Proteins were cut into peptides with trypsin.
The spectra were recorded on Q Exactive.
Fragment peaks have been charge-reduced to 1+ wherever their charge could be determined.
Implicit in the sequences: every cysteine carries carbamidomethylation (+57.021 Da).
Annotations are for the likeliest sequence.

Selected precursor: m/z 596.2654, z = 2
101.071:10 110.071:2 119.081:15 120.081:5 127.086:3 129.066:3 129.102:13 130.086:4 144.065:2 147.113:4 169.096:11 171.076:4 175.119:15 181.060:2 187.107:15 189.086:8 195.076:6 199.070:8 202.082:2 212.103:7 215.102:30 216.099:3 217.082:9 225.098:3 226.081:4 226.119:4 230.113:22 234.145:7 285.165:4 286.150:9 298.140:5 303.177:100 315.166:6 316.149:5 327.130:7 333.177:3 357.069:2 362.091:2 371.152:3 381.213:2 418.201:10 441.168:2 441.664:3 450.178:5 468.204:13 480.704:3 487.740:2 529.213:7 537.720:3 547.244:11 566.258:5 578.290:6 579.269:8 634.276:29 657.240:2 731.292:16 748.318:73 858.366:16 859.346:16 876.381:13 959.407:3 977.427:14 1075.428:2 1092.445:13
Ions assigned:
y1 +R 175.119
y2 +Q 303.177
y3 +D 418.201
y4 +E 547.244
y5 +S 634.276
y6 +N 748.318
y7 +Q 876.381
y8 +T 977.427
y9 +D 1092.445
b2 +VD 215.102
b3 +T 316.149
y2-H2O 285.165
y2-NH3 286.150
y6-NH3 731.292
y7-H2O 858.366
y7-NH3 859.346
y8-H2O 959.407
y8-NH3++ 480.704
y9-NH3 1075.428
y9-H2O++ 537.720
b3-H2O 298.140
a2 187.107
internal DT-CO 189.086
internal DT-H2O 199.070
internal NS 202.082
internal TQ-H2O 212.103
internal DT 217.082
internal TQ 230.113
Imm-Q 101.071
Potential peptides: {"VDTQNSEDQR": 0.99}
Molecular formula: C45H74N16O22
Precursor error: -0.1 ppm
Share of listed intensity explained: 73%
Bonds covered: 9 of 9
Observed mass: 1190.516 Da
Order taken from the database: none